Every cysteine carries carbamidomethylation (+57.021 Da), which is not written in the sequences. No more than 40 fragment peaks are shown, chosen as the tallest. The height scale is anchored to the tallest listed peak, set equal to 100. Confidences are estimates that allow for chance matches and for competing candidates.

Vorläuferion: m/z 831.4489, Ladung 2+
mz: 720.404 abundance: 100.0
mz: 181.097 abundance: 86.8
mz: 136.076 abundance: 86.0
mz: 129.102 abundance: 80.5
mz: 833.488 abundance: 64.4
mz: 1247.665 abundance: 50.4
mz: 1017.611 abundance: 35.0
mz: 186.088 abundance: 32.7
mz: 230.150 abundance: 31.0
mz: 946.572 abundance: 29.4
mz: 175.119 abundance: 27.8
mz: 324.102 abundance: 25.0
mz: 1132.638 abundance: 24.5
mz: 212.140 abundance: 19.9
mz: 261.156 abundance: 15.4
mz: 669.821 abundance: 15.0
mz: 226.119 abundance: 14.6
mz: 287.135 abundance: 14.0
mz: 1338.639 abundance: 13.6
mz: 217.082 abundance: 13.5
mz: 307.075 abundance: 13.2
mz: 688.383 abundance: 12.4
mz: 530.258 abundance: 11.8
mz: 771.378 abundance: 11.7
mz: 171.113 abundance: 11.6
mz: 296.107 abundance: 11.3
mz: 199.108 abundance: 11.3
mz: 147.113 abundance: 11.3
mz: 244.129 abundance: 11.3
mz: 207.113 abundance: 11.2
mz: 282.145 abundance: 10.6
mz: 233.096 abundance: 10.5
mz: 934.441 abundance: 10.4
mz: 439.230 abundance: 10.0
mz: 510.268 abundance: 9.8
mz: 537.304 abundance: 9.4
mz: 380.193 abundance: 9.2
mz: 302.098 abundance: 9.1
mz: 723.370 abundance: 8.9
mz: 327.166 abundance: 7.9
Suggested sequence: ANTKDDAILPLATYR
Probability: 99%
Mods: none | Explained intensity: 58% | Measured neutral mass: 1660.883 Da | Stretches of unproven order: A1-N2, P10-L11, T13-Y14
Fragment ions: {"136.076": "imm Y", "175.119": "y1", "186.088": "b2", "212.140": "int(TK-18)", "230.150": "int(TK)", "244.129": "int(KD)", "287.135": "b3", "302.098": "int(DDA)", "439.230": "y3", "510.268": "y4", "530.258": "b5", "688.383": "y12^2", "720.404": "y6", "833.488": "y7", "946.572": "y8", "1017.611": "y9", "1132.638": "y10", "1247.665": "y11"}

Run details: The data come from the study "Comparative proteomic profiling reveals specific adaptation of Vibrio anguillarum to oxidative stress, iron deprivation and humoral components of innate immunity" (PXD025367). This sample is of Vibrio anguillarum origin. For digestion, trypsin was used. Setup: Q Exactive, HCD.